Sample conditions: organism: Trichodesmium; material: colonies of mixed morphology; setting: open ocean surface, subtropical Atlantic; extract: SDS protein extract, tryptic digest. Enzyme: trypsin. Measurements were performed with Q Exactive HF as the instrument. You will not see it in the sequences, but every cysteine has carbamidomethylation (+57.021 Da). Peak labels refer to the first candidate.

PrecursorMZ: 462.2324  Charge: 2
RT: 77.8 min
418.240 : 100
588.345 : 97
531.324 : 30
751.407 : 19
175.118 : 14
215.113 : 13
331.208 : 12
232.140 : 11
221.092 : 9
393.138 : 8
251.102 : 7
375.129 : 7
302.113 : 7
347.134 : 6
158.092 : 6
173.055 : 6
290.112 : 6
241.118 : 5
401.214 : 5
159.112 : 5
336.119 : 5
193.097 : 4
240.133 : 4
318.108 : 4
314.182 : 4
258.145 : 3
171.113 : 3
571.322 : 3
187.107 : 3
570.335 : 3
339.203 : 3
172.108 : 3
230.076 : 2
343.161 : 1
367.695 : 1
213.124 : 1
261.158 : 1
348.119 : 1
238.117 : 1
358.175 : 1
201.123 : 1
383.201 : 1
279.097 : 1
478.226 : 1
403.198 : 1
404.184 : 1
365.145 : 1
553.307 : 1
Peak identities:
y1+: 175.12
y2+: 232.14
y3+: 331.21
y4+: 418.24
y5+: 531.32
y6+: 588.35
y7+: 751.41
b2+: 173.06
b3+: 336.12
b4+: 393.14
y1-NH3+: 158.09
y2-NH3+: 215.11
y3-NH3+: 314.18
y4-NH3+: 401.21
y6-H2O+: 570.34
y6-NH3+: 571.32
y7-NH3++: 367.70
b3-H2O+: 318.11
b4-H2O+: 375.13
a4+: 365.15
int(SV-CO): 159.11
int(GI): 171.11
int(SV): 187.11
int(YG-CO): 193.10
int(IS): 201.12
int(YG): 221.09
int(GIS-H2O): 240.13
int(DY-CO): 251.10
int(GIS): 258.15
int(DY): 279.10
Match: GDYGISVGR, secure
Mods: none; Elemental formula: C39H62N12O14; Calculated monoisotopic mass: 922.4508 Da; Matched intensity: 90%; Bond coverage: 7 of 8; Measured neutral mass: 922.450 Da; Stretches of unproven order: G1-D2